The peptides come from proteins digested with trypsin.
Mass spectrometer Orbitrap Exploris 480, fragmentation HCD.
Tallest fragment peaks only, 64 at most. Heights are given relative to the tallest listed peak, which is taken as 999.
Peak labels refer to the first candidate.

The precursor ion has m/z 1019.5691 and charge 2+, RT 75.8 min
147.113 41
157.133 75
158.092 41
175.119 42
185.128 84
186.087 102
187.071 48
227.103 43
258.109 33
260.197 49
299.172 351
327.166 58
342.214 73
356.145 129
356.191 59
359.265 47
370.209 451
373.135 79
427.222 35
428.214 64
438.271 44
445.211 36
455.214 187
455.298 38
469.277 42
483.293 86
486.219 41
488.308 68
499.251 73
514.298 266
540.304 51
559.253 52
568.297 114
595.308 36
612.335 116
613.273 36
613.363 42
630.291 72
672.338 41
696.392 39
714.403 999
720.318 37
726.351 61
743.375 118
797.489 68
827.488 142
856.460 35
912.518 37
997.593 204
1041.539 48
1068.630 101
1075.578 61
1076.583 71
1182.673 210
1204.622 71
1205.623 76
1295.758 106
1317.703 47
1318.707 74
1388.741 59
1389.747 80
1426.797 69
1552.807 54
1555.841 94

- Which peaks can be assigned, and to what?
  147.113,y1 +K
260.197,y2 +L
359.265,y3 +V
488.308,y4 +E
714.403,y6 +PE
827.488,y7 +I
997.593,y9 +GL
1068.630,y10 +A
1182.673,y11 +N
1295.758,y12 +I
1426.797,y13 +M
1555.841,y14 +E
185.128,b2 +AI
299.172,b3 +N
370.209,b4 +A
483.293,b5 +I
612.335,b6 +E
743.375,b7 +M
856.460,b8 +I
1041.539,b10 +NA
696.392,y6-18
595.308,b6-17
726.351,b7-17
157.133,a2
342.214,a4
455.298,a5
158.092,NA-28 internal
186.087,NA internal
227.103,PE internal
356.145,PEE internal
356.191,INAG internal
428.214,NAIE internal
445.211,AIEM internal
455.214,PEEV internal
568.297,PEEVL internal

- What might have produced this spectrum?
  {"AINAIEMINAGLIPEEVLK": "firm"}
Another precursor seems to contribute: DAADLYALEYDALVPLER (2+), giving y1 175.119, b2 187.071, b3 258.109, b4 373.135, b5 486.219, y4 514.298, y5 613.363, b7 720.318, y7 797.489, y8 912.518, y9 1075.578, y10 1204.622, y11 1317.703, y12 1388.741